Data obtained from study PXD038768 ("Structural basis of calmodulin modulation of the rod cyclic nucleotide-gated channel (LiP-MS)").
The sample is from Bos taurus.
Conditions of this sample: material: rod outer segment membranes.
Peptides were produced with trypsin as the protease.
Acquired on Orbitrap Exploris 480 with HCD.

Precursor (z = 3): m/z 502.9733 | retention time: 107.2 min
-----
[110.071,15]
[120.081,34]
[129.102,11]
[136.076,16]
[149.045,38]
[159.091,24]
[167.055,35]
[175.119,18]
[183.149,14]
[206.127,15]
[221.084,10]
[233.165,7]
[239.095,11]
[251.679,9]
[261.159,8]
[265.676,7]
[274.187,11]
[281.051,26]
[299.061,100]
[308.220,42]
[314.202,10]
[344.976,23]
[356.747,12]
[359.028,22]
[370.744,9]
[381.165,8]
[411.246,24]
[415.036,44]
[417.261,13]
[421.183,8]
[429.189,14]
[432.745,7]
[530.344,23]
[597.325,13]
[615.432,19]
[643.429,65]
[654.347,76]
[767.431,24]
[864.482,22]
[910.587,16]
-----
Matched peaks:
ion	m/z
Imm-H	110.07
Imm-F	120.08
Imm-W	159.09
y(1)	175.12
y(3) 2+	206.13
a(2)	233.17
b(2)	261.16
b(4) 2+	265.68
y(2)	274.19
b(6) 2+	370.74
int. GWH	381.17
y(3)	411.25
b(3)	417.26
y(7) 2+	432.75
b(4)	530.34
y(4)	597.33
a(5)	615.43
b(5)	643.43
y(5)	654.35
y(6)	767.43
y(7)	864.48
b(8)	910.59
Rank 1: FIRLIPLGWHVR
Confidence: 99%
Other possibilities: none
Theoretical neutral mass: 1505.8983 Da
Taxon: Bos taurus
Neutral mass: 1505.898 Da